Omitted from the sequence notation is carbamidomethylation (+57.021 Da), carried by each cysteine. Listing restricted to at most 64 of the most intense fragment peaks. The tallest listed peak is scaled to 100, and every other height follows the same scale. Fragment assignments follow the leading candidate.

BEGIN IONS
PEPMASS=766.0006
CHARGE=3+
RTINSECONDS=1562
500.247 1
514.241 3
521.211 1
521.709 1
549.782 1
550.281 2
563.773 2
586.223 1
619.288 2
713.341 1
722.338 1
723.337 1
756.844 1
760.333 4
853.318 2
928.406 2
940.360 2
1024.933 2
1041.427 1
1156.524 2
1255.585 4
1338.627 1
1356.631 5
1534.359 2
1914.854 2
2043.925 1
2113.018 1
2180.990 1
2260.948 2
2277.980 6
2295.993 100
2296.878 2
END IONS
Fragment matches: 853.318 is y7, 940.360 is y8, 1041.427 is y9, 521.211 is y9(2+), 1914.854 is y17, 2043.925 is y18, 2180.990 is y19, 586.223 is b5, 928.406 is b8, 514.241 is b9(2+), 563.773 is b10(2+), 1255.585 is b11, 1356.631 is b12, 722.338 is b13(2+), 1024.933 is b18(2+), 619.288 is b11-H2O(2+), 1338.627 is b12-H2O, 713.341 is b13-H2O(2+), 756.844 is b14-H2O(2+), 760.333 is precursor-NH3(3+), 2295.993 is precursor, 521.709 is y9(2+) isotope
Interpretation: DHEGFKVDVVETSSDDCQTK
Chance of being right: 0.99
Modifications: only the fixed ones; Molecular formula: C94H146N26O39S; Error: -7.0 ppm; Explained intensity: 87%; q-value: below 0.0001

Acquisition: The protease used was trypsin.